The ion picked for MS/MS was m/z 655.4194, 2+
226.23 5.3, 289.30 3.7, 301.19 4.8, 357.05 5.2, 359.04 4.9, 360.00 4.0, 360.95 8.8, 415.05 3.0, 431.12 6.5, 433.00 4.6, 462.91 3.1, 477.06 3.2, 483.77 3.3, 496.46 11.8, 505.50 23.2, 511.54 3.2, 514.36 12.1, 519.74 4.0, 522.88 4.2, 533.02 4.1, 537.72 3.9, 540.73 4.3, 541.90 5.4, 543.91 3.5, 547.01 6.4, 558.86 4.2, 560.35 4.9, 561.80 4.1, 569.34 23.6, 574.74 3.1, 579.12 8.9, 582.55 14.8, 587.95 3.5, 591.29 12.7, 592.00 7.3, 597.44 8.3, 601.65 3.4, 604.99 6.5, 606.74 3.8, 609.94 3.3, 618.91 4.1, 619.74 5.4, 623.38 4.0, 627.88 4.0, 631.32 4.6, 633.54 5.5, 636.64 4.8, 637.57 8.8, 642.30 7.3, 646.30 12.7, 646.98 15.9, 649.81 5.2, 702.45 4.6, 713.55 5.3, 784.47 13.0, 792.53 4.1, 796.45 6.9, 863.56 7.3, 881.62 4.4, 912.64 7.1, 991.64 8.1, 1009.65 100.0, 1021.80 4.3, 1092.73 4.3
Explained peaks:
289.30  y3
514.36  y5
713.55  y7
784.47  y8
912.64  y9
1009.65  y10
505.50  y10++
301.19  b3
597.44  b6
796.45  b8
1021.80  b10
1092.73  b11
582.55  b12++
991.64  y10-H2O
496.46  y5-H2O or y10-H2O++
569.34  y11++ or a6
646.30  prec-H2O++
Best match: TAKPKAAKPKAAK
How sure: 0.99
Other contenders: none
Mods: none; Molecular formula: C59H108N18O15; Precursor mass error: +0.1 ppm; Matched intensity: 52%; Cleavages seen: 8 of 12; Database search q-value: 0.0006; Protein match: Histone H1.4 (H1-4, A0A6J0T843); Neutral mass: 1308.824 Da; Residues the ladder does not order: T1-K3, A7-K8, P9-K10

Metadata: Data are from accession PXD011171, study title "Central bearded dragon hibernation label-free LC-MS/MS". Sample organism: Pogona vitticeps. The study profiles transcriptome and proteome changes across the hibernation season in a reptile, the central bearded dragon. Brain, heart and skeletal muscle were taken from three male animals per time point; proteomics compared late hibernation with 2 months post-arousal using label-free quantification. Peptides were generated by digestion with trypsin. MS/MS acquired on Orbitrap Fusion Lumos. Fragment m/z values are accurate only to about 0.5.